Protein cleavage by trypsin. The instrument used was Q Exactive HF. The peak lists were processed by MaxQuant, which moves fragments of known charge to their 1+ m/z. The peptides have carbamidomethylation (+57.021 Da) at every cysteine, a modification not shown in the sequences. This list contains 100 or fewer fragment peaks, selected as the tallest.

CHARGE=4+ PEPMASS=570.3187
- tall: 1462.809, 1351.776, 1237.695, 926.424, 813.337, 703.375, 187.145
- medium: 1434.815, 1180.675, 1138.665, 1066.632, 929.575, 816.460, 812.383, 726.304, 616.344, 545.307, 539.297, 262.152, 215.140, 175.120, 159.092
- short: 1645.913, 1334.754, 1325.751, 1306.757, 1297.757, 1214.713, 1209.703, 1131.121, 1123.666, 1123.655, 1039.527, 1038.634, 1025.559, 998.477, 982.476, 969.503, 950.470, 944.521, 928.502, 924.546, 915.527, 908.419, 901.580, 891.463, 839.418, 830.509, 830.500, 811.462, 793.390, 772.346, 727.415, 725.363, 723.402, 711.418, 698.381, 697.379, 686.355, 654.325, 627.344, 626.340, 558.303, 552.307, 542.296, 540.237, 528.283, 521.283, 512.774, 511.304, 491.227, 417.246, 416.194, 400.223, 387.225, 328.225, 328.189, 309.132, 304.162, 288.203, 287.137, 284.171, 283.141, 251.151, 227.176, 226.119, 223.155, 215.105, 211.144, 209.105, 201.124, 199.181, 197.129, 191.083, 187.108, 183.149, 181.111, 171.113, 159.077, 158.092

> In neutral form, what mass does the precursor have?
2277.246 Da, calculated as (m/z − 1.00728) × 4.

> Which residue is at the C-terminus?
R (arginine).

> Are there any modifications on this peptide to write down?
No modification to report.

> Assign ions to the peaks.
158.092: y(1)-NH3
159.077: int. SA
171.113: int. GL
175.120: y(1)
181.111: a(2)
197.129: int. PV
201.124: int. IS
209.105: b(2)
226.119: int. PQ
283.141: int. GPQ
287.137: y(2)-NH3
304.162: y(2)
309.132: int. HGGG
400.223: y(3)-NH3
417.246: y(3)
512.774: y(9)-NH3++
528.283: y(4)-NH3
545.307: y(4)
616.344: y(5)
686.355: y(6)-NH3
703.375: y(6)
723.402: b(15)-NH3++
816.460: y(7)
830.500: b(8)
901.580: a(9)
929.575: b(9)
944.521: y(8)
1038.634: a(10)
1066.632: b(10)
1123.655: b(11)
1180.675: b(12)
1209.703: a(13)
1237.695: b(13)
1306.757: a(14)
1334.754: b(14)
1434.815: a(15)
1462.809: b(15)
1645.913: b(17)-NH3

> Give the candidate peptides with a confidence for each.
HAGLRPVVVHGGGPQISAQLER
Reliability: 99%

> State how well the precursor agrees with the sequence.
The calculated m/z equals 570.3186; accordingly, the error equals +0.1 ppm.

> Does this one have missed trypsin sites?
Missed cleavages: none.

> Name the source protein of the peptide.
Acetylglutamate kinase (argB, A0ABY3ZAL0), residues 57 to 78.